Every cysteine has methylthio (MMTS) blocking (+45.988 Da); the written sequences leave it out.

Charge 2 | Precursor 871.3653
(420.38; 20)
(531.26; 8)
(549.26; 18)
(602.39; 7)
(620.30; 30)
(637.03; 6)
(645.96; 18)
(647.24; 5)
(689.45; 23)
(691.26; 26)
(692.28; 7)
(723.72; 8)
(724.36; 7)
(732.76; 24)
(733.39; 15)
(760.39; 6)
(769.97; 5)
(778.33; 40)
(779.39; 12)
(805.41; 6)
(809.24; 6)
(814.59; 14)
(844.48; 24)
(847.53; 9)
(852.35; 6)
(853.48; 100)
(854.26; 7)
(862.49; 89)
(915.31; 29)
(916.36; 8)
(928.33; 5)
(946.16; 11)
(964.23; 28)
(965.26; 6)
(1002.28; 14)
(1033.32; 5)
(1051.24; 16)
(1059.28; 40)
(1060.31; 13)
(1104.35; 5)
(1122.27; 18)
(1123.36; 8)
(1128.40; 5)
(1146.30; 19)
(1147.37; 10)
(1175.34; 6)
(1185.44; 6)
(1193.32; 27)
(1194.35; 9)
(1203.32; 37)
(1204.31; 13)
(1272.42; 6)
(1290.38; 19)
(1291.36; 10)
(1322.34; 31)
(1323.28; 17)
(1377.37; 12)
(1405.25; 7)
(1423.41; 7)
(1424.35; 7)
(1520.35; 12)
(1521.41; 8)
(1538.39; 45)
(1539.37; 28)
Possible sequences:
- GGYSSSGSGSHSAAETDGK | 0.99
Formula: C68H104N22O32; Mass error: -1.5 ppm; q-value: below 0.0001; Source protein: Uncharacterized protein (BEMITA_LOCUS8899, A0A9P0AAG8); Observed mass: 1740.716 Da; Order taken from the database: G1-Y3, G18-K19
Ions assigned:
(420.38; 20) "n/a"
(531.26; 8) "n/a"
(549.26; 18) "y5"
(602.39; 7) "y13(2+)"
(620.30; 30) "y6"
(637.03; 6) "n/a"
(645.96; 18) "y14(2+)"
(647.24; 5) "n/a"
(689.45; 23) "y15(2+)"
(691.26; 26) "y7"
(692.28; 7) "y7 iso1"
(723.72; 8) "y16-H2O(2+)"
(724.36; 7) "n/a"
(732.76; 24) "y16(2+)"
(733.39; 15) "n/a"
(760.39; 6) "n/a"
(769.97; 5) "n/a"
(778.33; 40) "y8"
(779.39; 12) "y8 iso1"
(805.41; 6) "n/a"
(809.24; 6) "b10-H2O"
(814.59; 14) "n/a"
(844.48; 24) "n/a"
(847.53; 9) "n/a"
(852.35; 6) "n/a"
(853.48; 100) "n/a"
(854.26; 7) "n/a"
(862.49; 89) "precursor-H2O(2+)"
(915.31; 29) "y9"
(916.36; 8) "y9 iso1"
(928.33; 5) "n/a"
(946.16; 11) "b11-H2O"
(964.23; 28) "b11"
(965.26; 6) "b11 iso1"
(1002.28; 14) "y10"
(1033.32; 5) "b12-H2O"
(1051.24; 16) "b12"
(1059.28; 40) "y11"
(1060.31; 13) "y11 iso1"
(1104.35; 5) "b13-H2O"
(1122.27; 18) "b13"
(1123.36; 8) "b13 iso1"
(1128.40; 5) "y12-H2O"
(1146.30; 19) "y12"
(1147.37; 10) "y12 iso1"
(1175.34; 6) "b14-H2O"
(1185.44; 6) "y13-H2O"
(1193.32; 27) "b14"
(1194.35; 9) "b14 iso1"
(1203.32; 37) "y13"
(1204.31; 13) "y13 iso1"
(1272.42; 6) "y14-H2O"
(1290.38; 19) "y14"
(1291.36; 10) "y14 iso1"
(1322.34; 31) "b15"
(1323.28; 17) "b15 iso1"
(1377.37; 12) "y15"
(1405.25; 7) "n/a"
(1423.41; 7) "b16"
(1424.35; 7) "b16 iso1"
(1520.35; 12) "b17-H2O"
(1521.41; 8) "b17-H2O iso1"
(1538.39; 45) "b17"
(1539.37; 28) "b17 iso1"

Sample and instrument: The sample comes from Bemisia tabaci. Protease for the digest: trypsin. Acquired on LTQ Orbitrap Velos. Fragments were measured at unit resolution, so match them within 0.5 m/z.